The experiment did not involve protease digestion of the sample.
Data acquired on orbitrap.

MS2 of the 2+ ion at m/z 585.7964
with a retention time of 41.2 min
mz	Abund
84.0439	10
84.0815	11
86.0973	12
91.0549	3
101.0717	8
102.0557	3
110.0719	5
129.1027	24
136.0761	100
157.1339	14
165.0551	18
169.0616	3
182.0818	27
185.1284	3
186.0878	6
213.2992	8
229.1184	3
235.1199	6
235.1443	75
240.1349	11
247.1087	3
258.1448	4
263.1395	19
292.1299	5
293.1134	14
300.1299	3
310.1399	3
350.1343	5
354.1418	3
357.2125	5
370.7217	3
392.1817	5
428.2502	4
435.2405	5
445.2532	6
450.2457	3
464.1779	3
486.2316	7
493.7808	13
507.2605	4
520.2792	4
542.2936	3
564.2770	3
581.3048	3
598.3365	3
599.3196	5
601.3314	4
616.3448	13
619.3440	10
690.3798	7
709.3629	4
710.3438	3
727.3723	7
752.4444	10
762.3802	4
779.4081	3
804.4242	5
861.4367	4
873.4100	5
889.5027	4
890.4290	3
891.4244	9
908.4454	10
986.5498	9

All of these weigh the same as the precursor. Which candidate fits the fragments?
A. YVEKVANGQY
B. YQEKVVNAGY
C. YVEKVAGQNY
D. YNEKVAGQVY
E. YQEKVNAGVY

Candidate A.

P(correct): 0.99
Fragment assignments: 84.0439 imm E-H2O | 84.0815 imm K-NH3 | 101.0717 imm Q | 102.0557 imm E | 136.0761 imm Y | 182.0818 y1 | 186.0878 int(AN) | 229.1184 int(VE) | 235.1443 a2 | 240.1349 int(EK-H2O) | 258.1448 int(EK) | 263.1395 b2 | 292.1299 y2-H2O | 293.1134 y2-NH3 | 300.1299 int(NGQ) | 310.1399 y2 | 350.1343 y3-NH3 | 357.2125 int(VEK) | 392.1817 b3 | 428.2502 int(EKVA) | 464.1779 y4-NH3 | 520.2792 b4 | 601.3314 b5-H2O | 619.3440 b5 | 690.3798 b6 | 762.3802 y7-NH3 | 779.4081 y7 | 804.4242 b7 | 861.4367 b8 | 890.4290 y8-H2O | 891.4244 y8-NH3 | 908.4454 y8